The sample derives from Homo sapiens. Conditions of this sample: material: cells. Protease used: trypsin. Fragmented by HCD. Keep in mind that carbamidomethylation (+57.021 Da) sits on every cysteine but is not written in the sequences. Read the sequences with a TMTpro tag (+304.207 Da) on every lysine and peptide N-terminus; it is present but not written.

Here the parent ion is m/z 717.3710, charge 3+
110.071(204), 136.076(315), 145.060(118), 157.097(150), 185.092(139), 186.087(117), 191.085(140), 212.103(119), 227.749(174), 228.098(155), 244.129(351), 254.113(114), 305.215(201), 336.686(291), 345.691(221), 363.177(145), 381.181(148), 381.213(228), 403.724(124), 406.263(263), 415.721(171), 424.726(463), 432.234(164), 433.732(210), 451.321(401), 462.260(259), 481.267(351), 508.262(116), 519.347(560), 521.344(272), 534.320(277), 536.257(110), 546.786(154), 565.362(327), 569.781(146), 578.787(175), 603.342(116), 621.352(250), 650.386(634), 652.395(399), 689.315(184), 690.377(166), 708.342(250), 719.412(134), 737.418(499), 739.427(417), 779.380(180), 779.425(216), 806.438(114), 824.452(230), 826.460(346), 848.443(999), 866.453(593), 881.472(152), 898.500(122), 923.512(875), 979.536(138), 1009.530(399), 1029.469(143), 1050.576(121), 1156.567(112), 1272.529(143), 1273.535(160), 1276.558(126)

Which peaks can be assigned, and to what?
y1: 451.32
y2: 565.36
y3: 652.40
y4: 739.43
y5: 826.46
y6: 923.51
y6^2+: 462.26
b1: 406.26
b2: 519.35
b3: 650.39
b4: 737.42
b5: 824.45
b6: 881.47
b7: 1009.53
b8: 1156.57
b4-H2O: 719.41
b5-H2O: 806.44
whole tag: 305.22

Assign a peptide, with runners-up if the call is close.
  TLMSSGQM(ox)APSSSNK, almost certain

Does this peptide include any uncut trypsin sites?
Zero missed sites.

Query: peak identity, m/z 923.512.
The identity of the m/z 923.512 peak is y6: the last 6 residues (PSSSNK), charge 1+.

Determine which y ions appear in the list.
y1, y2, y3, y4, y5 and y6.

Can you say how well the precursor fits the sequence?
Theoretical m/z = 717.3741, thus error = -4.3 ppm.